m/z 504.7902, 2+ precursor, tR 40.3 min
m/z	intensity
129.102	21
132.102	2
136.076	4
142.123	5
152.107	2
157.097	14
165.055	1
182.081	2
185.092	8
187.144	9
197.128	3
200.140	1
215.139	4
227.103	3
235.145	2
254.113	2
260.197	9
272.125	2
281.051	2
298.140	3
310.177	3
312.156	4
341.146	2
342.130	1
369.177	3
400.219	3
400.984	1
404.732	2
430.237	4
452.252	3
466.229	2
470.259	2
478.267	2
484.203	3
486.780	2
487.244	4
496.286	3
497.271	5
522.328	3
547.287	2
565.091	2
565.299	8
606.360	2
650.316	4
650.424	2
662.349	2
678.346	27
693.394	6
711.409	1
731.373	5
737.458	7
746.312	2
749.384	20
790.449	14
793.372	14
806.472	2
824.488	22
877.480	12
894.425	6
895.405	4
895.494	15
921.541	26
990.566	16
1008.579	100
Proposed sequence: SPSSKYVKL
Est. probability: 0.99
Other candidates: none close
PTMs: none; Theoretical neutral mass: 1007.5651 Da; Matched intensity: 55%; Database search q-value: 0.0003; Source protein: BTB/POZ domain-containing adapter for CUL3-mediated RhoA degradation protein 3 (KCTD10, Q9H3F6); Neutral mass: 1007.566 Da
Peak labels: 1008.579 p | 921.541 y8 | 824.488 y7 | 749.384 b7 | 157.097 a2 | 877.480 b8 | 260.197 y2 | 185.092 b2 | 737.458 y6 | 731.373 b7-18 | 136.076 imm Y | 430.237 b8-18^2 | 650.316 b6 | 522.328 y4 | 400.219 int(PSSK) | 254.113 b3-18 | 478.267 int(SKYV) | 662.349 int(PSSKYV) | 466.229 int(SSKY) | 806.472 y7-18 | 132.102 y1 | 272.125 b3 | 341.146 b4-18 | 650.424 y5
Further peaks fit a co-eluting peptide: LTDPEAAKY (2+), giving 182.081 y1 | 215.139 b2 | 310.177 y2 | 452.252 y4 | 678.346 y6 | 793.372 y7 | 894.425 y8

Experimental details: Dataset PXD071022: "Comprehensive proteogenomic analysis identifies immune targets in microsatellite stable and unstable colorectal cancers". The sample originates from Homo sapiens. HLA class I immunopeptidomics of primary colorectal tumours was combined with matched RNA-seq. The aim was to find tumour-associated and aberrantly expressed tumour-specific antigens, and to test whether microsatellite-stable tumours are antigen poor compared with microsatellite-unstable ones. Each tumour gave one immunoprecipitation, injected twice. The sample: material: primary tumor tissue (colon); clinical group: colorectal adenocarcinoma; extract: HLA class I peptides (W6/32 immunoprecipitation). Undigested sample; no protease applied. MS/MS acquired on Orbitrap Ascend.